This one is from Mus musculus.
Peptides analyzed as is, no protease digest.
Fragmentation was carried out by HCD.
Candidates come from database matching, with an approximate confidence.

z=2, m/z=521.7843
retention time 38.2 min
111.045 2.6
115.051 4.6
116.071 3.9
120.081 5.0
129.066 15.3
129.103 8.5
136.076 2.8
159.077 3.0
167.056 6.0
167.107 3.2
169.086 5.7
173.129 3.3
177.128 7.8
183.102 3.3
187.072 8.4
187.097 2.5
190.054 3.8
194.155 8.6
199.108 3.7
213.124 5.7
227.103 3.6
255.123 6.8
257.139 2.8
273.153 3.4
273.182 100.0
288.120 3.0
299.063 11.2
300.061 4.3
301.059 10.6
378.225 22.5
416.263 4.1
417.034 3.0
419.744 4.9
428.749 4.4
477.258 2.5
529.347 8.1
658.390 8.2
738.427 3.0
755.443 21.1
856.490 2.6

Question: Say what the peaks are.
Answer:
416.263  y3 +QRI
529.347  y4 +L
658.390  y5 +E
755.443  y6 +P
378.225  y6(2+)
856.490  y7 +T
428.749  y7(2+)
187.072  b2 +AD
288.120  b3 +T
419.744  y7-H2O(2+)
477.258  y8-H2O(2+)
159.077  a2

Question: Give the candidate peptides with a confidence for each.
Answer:
#1 ADTPELQRI - 0.99

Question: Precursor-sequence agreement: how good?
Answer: The calculated m/z comes out at 521.7800, for an error of +8.2 ppm.